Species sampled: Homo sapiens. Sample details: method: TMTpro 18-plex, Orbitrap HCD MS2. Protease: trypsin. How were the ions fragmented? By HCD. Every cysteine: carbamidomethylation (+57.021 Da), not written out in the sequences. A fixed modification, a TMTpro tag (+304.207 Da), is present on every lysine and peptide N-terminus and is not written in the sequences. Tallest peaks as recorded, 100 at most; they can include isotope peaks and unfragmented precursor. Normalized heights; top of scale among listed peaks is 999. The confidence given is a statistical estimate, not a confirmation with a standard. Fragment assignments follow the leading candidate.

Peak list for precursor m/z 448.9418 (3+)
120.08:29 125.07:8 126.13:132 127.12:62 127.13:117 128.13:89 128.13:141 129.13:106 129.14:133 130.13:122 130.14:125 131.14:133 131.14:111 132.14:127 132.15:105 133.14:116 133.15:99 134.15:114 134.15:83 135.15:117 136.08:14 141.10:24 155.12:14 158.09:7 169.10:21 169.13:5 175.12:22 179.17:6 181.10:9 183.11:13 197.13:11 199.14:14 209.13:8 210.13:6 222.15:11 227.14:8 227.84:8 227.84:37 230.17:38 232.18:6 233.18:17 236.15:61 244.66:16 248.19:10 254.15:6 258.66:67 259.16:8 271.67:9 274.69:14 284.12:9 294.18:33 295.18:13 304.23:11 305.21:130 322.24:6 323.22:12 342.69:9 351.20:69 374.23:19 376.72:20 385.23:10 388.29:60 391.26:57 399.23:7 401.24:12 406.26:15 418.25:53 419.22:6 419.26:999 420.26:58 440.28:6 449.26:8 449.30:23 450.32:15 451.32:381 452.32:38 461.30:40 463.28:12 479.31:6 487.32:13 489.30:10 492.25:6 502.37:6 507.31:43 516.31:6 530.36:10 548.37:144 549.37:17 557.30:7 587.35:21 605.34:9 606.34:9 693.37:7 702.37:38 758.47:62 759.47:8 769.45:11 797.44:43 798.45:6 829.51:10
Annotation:
  126.13 reporter
  127.12 reporter
  127.13 reporter
  128.13 reporter
  128.13 reporter
  129.13 reporter
  129.14 reporter
  130.13 reporter
  130.14 reporter
  131.14 reporter
  131.14 reporter
  132.14 reporter
  132.15 reporter
  133.14 reporter
  133.15 reporter
  134.15 reporter
  134.15 reporter
  135.15 reporter
  141.10 internal-PA-CO
  169.10 internal-PA
  274.69 y2++
  305.21 cleaved tag
  391.26 a1
  419.26 b1
  420.26 b1 13C
  451.32 y1
  452.32 y1 13C
  516.31 b2
  530.36 y2-H2O
  548.37 y2
  549.37 y2 13C
  587.35 b3
  758.47 y4
  759.47 y4 13C
  769.45 a5
  797.44 b5
  798.45 b5 13C
  829.51 y5
Possible identities:
1. NPAD(-18.01)LPK - 60%
Neutral mass: 1343.804 Da